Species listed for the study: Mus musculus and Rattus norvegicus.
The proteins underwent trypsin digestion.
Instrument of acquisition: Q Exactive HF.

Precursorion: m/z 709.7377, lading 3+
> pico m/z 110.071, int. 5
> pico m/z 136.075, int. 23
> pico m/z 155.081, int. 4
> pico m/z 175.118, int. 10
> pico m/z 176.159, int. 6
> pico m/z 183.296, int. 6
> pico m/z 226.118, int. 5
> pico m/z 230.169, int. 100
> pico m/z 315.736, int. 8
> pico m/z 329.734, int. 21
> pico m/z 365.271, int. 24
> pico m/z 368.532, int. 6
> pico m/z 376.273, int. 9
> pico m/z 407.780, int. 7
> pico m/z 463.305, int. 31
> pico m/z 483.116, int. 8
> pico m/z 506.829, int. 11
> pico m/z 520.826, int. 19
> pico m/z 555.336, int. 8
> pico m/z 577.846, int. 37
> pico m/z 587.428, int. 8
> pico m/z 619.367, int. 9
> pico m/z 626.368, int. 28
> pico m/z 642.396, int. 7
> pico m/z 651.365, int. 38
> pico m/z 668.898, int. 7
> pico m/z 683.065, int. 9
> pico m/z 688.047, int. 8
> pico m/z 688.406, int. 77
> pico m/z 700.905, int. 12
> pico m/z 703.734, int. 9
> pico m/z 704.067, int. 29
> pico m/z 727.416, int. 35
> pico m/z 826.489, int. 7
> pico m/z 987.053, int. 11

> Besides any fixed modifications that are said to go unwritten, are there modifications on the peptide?
Yes. The peptide carries the following: a TMT 6/10/11-plex tag on the N-terminus, a TMT 6/10/11-plex tag on K1, oxidation on M8 and a TMT 6/10/11-plex tag on K13.

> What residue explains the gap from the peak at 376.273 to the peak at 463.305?
The difference is 87.032, which corresponds to serine (S), residue mass 87.032.

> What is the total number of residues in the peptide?
The peptide has 13 residues.

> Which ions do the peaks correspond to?
- imm. Y, 136.08
- internal-GP, 155.08
- intact tag, 230.17
- b2++, 329.73
- y1, 376.27
- b4++, 407.78
- y2, 463.31
- b6++, 520.83
- b7++, 577.85
- b1, 587.43
- y3, 626.37
- b8++, 651.37
- precursor-CH4SO+++, 688.41
- b9++, 700.91
- precursor-H2O+++, 703.73
- precursor-NH3+++, 704.07
- y4, 727.42
- y5, 826.49

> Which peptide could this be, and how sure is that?
1) (tmt)-K(tmt)AVGPENM(ox)VTYSK(tmt) (0.99)

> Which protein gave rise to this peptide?
OX-2 membrane glycoprotein (Cd200, P04218, Rattus norvegicus), residues 68 to 80.

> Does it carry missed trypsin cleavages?
1 missed, following K1.